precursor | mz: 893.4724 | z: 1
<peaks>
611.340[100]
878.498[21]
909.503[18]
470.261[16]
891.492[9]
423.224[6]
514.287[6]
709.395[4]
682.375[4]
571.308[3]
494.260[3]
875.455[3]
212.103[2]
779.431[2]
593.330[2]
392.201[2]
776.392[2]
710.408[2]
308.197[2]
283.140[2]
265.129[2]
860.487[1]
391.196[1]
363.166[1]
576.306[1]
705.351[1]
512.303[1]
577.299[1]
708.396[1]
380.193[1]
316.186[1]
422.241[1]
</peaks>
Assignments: [(514.29, "y(5)"), (611.34, "y(6)"), (682.38, "y(7)"), (779.43, "y(8)"), (212.10, "b(2)"), (283.14, "b(3)"), (380.19, "b(4)"), (705.35, "b(7)"), (776.39, "b(8)"), (593.33, "y(6)-H2O"), (363.17, "b(4)-NH3"), (875.46, "precursor-H2O"), (308.20, "int(PPI)"), (423.22, "int(PPID)"), (494.26, "int(PPIDA)")]
Candidate: NPAPPIDAV [confident, 99%]
Elemental formula: C40H64N10O13 | Precursor mass error: -0.3 ppm | Share of listed intensity explained: 61% | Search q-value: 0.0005 | Source protein: Importin subunit alpha-1 (KPNA2, P52292) | Organism: Homo sapiens | Observed mass: 892.465 Da

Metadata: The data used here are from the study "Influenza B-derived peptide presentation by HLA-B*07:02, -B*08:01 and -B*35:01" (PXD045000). This sample is of Homo sapiens origin. The sample: strain: C1R.B*07:02; material: B-lymphoblastoid cells; genotype: transfected with HLA-B*07:02; treatment: uninfected; extract: HLA class I peptides immunopurified with W6/32 antibody; fraction: pool 3. The peptides were not produced by a protease digestion step. Instrument: Q Exactive.